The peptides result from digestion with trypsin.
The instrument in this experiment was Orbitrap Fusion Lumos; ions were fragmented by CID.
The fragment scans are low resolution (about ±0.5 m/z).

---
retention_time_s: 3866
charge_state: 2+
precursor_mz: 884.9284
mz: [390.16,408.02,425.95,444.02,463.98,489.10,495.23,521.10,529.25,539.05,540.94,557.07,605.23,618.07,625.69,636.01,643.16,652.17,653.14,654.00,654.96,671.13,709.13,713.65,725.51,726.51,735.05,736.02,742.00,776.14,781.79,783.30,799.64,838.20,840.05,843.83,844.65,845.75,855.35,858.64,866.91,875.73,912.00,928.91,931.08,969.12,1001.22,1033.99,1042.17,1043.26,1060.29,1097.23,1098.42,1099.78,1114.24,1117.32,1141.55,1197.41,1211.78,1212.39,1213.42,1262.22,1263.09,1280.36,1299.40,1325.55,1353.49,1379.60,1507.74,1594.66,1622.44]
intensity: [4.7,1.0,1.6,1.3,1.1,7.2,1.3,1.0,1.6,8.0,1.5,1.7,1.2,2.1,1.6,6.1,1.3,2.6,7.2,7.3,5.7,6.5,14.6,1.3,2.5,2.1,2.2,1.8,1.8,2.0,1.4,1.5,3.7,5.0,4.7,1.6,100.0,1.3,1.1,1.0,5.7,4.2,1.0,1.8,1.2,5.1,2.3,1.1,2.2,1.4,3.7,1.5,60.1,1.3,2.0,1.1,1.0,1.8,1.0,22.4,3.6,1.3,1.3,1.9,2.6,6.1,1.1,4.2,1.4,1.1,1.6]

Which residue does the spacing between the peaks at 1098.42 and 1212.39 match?
The step is 113.97; asparagine (N) has residue mass 114.04 and matches it.

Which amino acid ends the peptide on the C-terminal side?
That is arginine (R).

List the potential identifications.
GLDGTLNPYEGYVQSR (confidence 99%)

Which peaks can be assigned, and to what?
1098.42 (y(9)), 1212.39 (y(10)), 709.13 (y(6)), 539.05 (b(6)-H2O), 489.10 (y(4)), 653.14 (b(7)-H2O), 671.13 (b(7)), 1325.55 (y(11)), 838.20 (y(7)), 390.16 (y(3)), 875.73 (parent-H2O 2+), 1379.60 (b(13)), 799.64 (y(14) 2+), 1060.29 (b(10)), 1213.42 (y(10) isotope), 652.17 (y(5)), 1001.22 (y(8))

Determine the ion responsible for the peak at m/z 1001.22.
m/z 1001.22 is labelled y(8), which refers to the last 8 residues (YEGYVQSR), charge 1+.

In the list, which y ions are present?
y3, y4, y5, y6, y7, y8, y9, y10, y11 and y14.

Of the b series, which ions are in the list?
b7, b10 and b13.